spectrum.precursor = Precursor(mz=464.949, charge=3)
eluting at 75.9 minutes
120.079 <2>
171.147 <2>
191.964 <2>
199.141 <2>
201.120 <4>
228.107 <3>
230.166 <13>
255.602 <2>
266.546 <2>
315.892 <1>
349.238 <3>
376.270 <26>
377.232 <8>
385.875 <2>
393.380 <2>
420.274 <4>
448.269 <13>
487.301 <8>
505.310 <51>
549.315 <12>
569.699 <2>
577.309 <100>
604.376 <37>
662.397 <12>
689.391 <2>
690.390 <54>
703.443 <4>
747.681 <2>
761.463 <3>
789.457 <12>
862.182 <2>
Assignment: [TMT6plex]-FAELVVEK[TMT6plex] (prob. 99%)
PTMs: a TMT 6/10/11-plex tag on the N-terminus and a TMT 6/10/11-plex tag on K8; Molecular formula: C60[13C]8H111N11[15N]2O17; Calculated mass: 1391.8430 Da; Explained intensity: 94%; Protein match: Protocadherin-19 (Pcdh19, Q80TF3); Taxon: Mus musculus; Observed mass: 1391.825 Da; Order taken from the database: none
Interpreted peaks:
ion	m/z
b3	577.31
b4	690.39
y2	505.31
y3	604.38
y1	376.27
whole tag	230.17
b2	448.27
a4	662.40
a3	549.32
b5	789.46
y2-H2O	487.30
b1	377.23
a2	420.27
y4	703.44
a5	761.46
a1	349.24
int(VV-CO)	171.15
int(VV)	199.14
F immonium	120.08

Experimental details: This one is from Mus musculus. Digestion protease: trypsin. Acquired on Orbitrap Exploris 240 with HCD.